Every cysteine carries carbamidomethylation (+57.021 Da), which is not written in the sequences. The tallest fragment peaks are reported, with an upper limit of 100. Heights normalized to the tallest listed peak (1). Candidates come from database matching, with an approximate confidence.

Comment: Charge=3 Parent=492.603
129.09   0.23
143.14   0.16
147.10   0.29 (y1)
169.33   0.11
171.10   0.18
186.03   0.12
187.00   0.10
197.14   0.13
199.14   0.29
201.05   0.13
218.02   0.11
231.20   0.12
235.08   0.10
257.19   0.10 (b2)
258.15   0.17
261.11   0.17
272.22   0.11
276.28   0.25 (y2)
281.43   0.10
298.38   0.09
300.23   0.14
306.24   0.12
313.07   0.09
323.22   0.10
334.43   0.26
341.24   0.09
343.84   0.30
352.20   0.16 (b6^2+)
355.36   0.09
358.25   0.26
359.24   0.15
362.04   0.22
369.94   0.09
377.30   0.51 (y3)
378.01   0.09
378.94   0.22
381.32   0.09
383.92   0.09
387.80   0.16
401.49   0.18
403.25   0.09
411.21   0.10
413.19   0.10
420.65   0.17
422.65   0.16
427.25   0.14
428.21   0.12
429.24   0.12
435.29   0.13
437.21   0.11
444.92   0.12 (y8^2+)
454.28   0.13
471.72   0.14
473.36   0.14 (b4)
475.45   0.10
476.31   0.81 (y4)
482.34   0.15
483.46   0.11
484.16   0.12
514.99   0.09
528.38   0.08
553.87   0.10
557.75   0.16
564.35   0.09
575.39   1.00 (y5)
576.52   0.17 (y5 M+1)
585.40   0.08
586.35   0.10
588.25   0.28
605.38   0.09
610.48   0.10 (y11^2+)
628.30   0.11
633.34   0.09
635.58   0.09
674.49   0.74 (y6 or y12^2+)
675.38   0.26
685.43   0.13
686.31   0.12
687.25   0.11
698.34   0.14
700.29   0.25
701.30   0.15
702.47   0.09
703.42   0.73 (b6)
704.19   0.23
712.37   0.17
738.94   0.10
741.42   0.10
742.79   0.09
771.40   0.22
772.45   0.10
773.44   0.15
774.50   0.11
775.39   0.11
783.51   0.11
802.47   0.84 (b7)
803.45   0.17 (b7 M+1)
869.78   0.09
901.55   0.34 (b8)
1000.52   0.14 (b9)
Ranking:
- KKSEDDVVVVTEK, 0.99
Molecular formula: C63H110N16O24 | Calculated mass: 1474.7879 Da | Explained intensity: 37% | Bonds covered: 10 of 12 | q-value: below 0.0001 | Neutral mass: 1474.787 Da

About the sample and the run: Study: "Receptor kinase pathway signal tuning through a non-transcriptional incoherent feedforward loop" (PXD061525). organism=Arabidopsis thaliana. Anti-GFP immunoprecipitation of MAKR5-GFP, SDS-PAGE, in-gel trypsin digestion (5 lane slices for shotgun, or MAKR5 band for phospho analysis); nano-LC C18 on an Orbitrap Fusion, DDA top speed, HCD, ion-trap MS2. Sample details: treatment: CLE45 peptide; material: roots; dose: 20 nM; time: 3 h treatment; extract: anti-GFP immunoprecipitate, gel lane 15-250 kDa. The peptides result from digestion with trypsin. Data acquired on Orbitrap Fusion. Fragment tolerance: 0.5 m/z.